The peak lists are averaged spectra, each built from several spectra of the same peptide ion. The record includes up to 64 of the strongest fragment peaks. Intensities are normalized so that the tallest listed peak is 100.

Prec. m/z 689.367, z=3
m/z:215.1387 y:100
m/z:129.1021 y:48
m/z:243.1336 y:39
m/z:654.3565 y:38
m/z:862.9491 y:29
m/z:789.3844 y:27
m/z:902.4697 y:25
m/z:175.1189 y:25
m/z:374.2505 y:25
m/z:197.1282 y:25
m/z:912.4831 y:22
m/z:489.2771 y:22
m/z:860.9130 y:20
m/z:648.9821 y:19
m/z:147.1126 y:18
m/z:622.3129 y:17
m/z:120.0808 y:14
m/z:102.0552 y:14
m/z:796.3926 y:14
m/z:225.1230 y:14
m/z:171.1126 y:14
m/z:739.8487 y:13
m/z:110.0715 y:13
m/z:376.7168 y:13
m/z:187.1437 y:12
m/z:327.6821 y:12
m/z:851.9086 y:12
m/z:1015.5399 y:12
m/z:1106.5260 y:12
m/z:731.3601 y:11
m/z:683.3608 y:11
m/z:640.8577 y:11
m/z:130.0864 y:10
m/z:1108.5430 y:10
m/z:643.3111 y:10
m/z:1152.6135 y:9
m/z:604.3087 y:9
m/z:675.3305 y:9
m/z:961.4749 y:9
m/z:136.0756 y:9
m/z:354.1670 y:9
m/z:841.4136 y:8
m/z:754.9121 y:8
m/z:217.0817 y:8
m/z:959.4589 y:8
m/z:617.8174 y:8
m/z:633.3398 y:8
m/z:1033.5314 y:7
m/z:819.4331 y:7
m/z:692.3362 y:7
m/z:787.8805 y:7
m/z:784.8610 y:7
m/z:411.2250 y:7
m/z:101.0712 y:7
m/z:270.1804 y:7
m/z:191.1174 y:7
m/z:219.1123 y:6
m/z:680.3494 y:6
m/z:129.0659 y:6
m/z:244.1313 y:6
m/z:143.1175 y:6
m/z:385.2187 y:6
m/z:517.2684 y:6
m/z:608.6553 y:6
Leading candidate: EIVSELDKHIIGQDN(deam)AKR [99%]
Mods: deamidation on N15
Protein match: ATP-dependent protease ATPase subunit HslU (hslU, P0A6H5)
Position in protein: 8-25
Species: Escherichia coli
Order not shown by the fragments: E1-I2, L6-D7, H9-I10, G12-Q13, A16-K17
Labelled peaks:
mz,ion
101.0712,imm(Q)
102.0552,a(1)
110.0715,imm(H)
143.1175,internal IG-CO
171.1126,internal IG
175.1189,y(1)
215.1387,a(2)
217.0817,internal SE
225.1230,b(2)-H2O
243.1336,b(2)
244.1313,internal DK
374.2505,y(3)
411.2250,b(4)-H2O
489.2771,y(4)
517.2684,b(9)-H2O 2+
604.3087,y(5)
608.6553,y(16) 3+
640.8577,y(11) 2+
683.3608,precursor-H2O 3+
754.9121,y(13) 2+
789.3844,y(7)
819.4331,y(14) 2+
862.9491,y(15) 2+
902.4697,y(8)
912.4831,y(16) 2+
1033.5314,b(9)-H2O
1152.6135,y(10)

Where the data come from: Sample from Escherichia coli. Fragmentation type: HCD.